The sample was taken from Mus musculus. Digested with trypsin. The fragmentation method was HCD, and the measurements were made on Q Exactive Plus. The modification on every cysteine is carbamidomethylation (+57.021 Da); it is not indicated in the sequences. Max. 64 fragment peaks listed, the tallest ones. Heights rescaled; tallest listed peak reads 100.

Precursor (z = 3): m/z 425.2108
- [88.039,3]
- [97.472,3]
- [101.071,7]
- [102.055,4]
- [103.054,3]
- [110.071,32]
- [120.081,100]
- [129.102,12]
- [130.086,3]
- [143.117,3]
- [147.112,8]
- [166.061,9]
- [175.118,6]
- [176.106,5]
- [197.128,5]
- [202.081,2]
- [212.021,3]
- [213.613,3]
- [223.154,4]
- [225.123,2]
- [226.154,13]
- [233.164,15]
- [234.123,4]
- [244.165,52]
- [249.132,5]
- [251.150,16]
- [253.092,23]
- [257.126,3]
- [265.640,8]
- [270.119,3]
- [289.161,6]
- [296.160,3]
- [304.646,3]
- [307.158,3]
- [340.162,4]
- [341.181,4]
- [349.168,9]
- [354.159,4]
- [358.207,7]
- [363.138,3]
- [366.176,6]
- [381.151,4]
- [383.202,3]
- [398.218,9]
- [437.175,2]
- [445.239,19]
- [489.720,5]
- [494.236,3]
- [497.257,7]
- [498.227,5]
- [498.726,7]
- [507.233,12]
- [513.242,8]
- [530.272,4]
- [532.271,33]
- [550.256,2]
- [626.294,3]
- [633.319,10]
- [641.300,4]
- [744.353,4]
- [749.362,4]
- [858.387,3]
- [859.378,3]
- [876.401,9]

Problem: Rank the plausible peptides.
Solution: FIHDQTSSNPK
Confidence: 99%

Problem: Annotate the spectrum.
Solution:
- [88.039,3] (D immonium)
- [97.472,3] (n/a)
- [101.071,7] (Q immonium)
- [102.055,4] (n/a)
- [103.054,3] (n/a)
- [110.071,32] (H immonium)
- [120.081,100] (F immonium)
- [129.102,12] (y1-H2O)
- [130.086,3] (y1-NH3)
- [143.117,3] (n/a)
- [147.112,8] (y1)
- [166.061,9] (n/a)
- [175.118,6] (n/a)
- [176.106,5] (n/a)
- [197.128,5] (n/a)
- [202.081,2] (int. SN)
- [212.021,3] (n/a)
- [213.613,3] (n/a)
- [223.154,4] (int. IH-CO)
- [225.123,2] (n/a)
- [226.154,13] (y2-H2O)
- [233.164,15] (a2)
- [234.123,4] (n/a)
- [244.165,52] (y2)
- [249.132,5] (n/a)
- [251.150,16] (int. IH)
- [253.092,23] (int. HD)
- [257.126,3] (b4 2+)
- [265.640,8] (n/a)
- [270.119,3] (n/a)
- [289.161,6] (n/a)
- [296.160,3] (n/a)
- [304.646,3] (n/a)
- [307.158,3] (n/a)
- [340.162,4] (n/a)
- [341.181,4] (y3-NH3)
- [349.168,9] (n/a)
- [354.159,4] (n/a)
- [358.207,7] (y3)
- [363.138,3] (n/a)
- [366.176,6] (int. IHD)
- [381.151,4] (int. HDQ)
- [383.202,3] (n/a)
- [398.218,9] (b3)
- [437.175,2] (n/a)
- [445.239,19] (y4)
- [489.720,5] (n/a)
- [494.236,3] (int. IHDQ)
- [497.257,7] (n/a)
- [498.227,5] (y9-H2O 2+)
- [498.726,7] (y9-NH3 2+)
- [507.233,12] (y9 2+)
- [513.242,8] (b4)
- [530.272,4] (n/a)
- [532.271,33] (y5)
- [550.256,2] (n/a)
- [626.294,3] (n/a)
- [633.319,10] (y6)
- [641.300,4] (b5)
- [744.353,4] (y7-NH3)
- [749.362,4] (n/a)
- [858.387,3] (y8-H2O)
- [859.378,3] (y8-NH3)
- [876.401,9] (y8)

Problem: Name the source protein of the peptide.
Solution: Tricarboxylate transport protein, mitochondrial (Slc25a1, Q8JZU2), residues 150 to 160.

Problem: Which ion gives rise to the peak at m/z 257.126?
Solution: mz=257.126; ion=b4 2+; description=the first 4 residues (FIHD), charge 2+

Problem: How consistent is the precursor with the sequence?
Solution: Error +0.6 ppm vs. calculated m/z 425.2106.